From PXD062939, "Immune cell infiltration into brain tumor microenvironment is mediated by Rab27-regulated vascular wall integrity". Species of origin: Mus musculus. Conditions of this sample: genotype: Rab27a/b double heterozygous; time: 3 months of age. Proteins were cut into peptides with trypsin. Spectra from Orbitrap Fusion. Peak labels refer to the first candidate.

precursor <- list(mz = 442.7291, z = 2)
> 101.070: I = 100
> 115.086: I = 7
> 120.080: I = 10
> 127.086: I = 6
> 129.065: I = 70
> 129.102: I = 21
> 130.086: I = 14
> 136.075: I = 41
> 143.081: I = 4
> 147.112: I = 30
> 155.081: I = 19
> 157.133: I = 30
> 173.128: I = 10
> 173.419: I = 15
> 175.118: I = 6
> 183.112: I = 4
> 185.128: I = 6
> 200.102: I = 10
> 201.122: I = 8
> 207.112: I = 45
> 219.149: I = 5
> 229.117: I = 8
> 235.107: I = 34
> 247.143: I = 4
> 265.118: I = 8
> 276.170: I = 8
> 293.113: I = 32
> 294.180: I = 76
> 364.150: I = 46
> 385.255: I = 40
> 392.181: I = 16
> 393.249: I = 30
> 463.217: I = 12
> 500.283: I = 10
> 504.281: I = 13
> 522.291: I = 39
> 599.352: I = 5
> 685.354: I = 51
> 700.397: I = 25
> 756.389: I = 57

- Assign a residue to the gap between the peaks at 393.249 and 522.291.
  A gap of 129.042 fits glutamate (E), residue mass 129.043.

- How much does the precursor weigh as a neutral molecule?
  883.444 Da, i.e. (m/z − 1.00728) × 2.

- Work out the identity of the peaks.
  {"101.070": "a2", "294.180": "y2", "129.065": "b2", "756.389": "y6", "685.354": "y5", "364.150": "AYE internal", "207.112": "AY-CO internal", "136.075": "imm. Y", "522.291": "y4", "235.107": "AY internal", "293.113": "YE internal", "393.249": "y3", "147.112": "y1", "129.102": "y1-H2O", "392.181": "YEV internal", "130.086": "y1-NH3", "504.281": "y4-H2O", "463.217": "AYEV internal", "200.102": "b3", "120.080": "imm. F", "276.170": "y2-H2O", "265.118": "YE-CO internal", "229.117": "EV internal", "201.122": "EV-CO internal", "115.086": "AA-CO internal", "219.149": "VF-CO internal", "143.081": "AA internal", "247.143": "VF internal"}

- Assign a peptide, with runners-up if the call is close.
  GAAYEVFK - confident, 99%